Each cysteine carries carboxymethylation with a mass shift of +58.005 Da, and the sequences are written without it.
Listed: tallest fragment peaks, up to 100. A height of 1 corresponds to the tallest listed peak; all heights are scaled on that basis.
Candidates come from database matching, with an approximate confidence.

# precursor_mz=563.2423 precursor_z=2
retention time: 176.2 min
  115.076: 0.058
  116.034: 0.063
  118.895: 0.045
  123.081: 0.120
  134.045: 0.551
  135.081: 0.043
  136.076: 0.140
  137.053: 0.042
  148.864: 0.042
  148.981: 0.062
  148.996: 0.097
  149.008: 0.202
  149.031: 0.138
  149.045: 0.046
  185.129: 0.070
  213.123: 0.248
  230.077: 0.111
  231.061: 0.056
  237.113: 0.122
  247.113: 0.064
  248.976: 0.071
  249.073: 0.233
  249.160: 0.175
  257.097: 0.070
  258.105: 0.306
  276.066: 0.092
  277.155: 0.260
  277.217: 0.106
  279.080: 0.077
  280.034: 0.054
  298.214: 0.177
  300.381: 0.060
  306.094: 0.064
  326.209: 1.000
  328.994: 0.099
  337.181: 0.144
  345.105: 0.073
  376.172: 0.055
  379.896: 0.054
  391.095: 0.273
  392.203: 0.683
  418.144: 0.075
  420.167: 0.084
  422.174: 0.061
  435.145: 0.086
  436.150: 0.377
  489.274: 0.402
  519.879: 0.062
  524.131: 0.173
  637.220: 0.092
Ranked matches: {"[+27.9949]-ALLYLCGGDD": "85%"}
Precursor mass error: +0.4 ppm
Matched intensity: 54%
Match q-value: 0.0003
Measured neutral mass: 1124.470 Da
Fragment matches:
116.034  y1-H2O
134.045  y1
136.076  Imm-Y
185.129  a2
213.123  b2
230.077  int(GGD)
231.061  y2-H2O
249.073  y2
249.160  int(LY-CO)
276.066  int(CGG)
277.155  int(LY)
298.214  a3
306.094  y3
326.209  b3
345.105  y4-H2O
391.095  int(CGGD)
489.274  b4
524.131  y5
637.220  y6

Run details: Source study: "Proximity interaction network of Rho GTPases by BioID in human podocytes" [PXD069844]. Species sampled: Homo sapiens. Experimental condition: material: immortalized podocytes, streptavidin pulldown; treatment: BioID bait Rac1; genotype: wild type. The protein sample was treated with trypsin for digestion. Spectrometer: Orbitrap Fusion.